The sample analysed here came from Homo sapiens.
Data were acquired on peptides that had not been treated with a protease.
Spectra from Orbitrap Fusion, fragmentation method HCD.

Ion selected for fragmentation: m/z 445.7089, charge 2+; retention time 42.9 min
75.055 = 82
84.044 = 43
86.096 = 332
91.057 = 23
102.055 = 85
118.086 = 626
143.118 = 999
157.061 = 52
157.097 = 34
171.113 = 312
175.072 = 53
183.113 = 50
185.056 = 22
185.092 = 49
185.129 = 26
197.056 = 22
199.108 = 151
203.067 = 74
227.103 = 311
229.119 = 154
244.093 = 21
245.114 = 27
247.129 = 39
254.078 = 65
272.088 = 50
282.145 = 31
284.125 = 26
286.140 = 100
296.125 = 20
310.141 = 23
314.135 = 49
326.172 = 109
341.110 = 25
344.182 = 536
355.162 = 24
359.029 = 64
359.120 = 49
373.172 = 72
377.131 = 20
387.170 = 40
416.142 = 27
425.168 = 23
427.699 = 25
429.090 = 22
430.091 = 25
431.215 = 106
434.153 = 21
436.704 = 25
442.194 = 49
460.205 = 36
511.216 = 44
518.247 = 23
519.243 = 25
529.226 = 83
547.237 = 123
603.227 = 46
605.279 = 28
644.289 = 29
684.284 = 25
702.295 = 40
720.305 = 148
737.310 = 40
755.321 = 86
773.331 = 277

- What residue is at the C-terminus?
  Valine (V).

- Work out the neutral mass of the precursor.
  889.403 Da, obtained as 2 × (m/z − 1.00728).

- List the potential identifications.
  GIDSSSPEV
Estimated confidence: 99%
Competing matches: none close

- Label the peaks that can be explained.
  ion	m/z
immonium E-H2O	84.044
immonium L/I	86.096
immonium E	102.055
y1	118.086
a2	143.118
int SS-H2O	157.061
int SP-CO	157.097
b2	171.113
int SS	175.072
int DS-H2O	185.056
int SP	185.092
int PE-CO	199.108
int DS	203.067
int PE	227.103
y2-H2O	229.119
y2	247.129
b3	286.140
int SPE-H2O	296.125
int SPE	314.135
y3-H2O	326.172
y3	344.182
b4-H2O	355.162
b4	373.172
int DSSS	377.131
y4	431.215
prec-H2O²⁺	436.704
b5-H2O	442.194
b5	460.205
y5	518.247
a6	519.243
b6-H2O	529.226
b6	547.237
y6	605.279
b7	644.289
y7-H2O	702.295
y7	720.305
b8-H2O	755.321
b8	773.331

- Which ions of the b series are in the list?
  b2, b3, b4, b5, b6, b7 and b8.

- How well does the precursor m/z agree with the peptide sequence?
  The theoretical m/z is 445.7087, which gives an error of +0.4 ppm.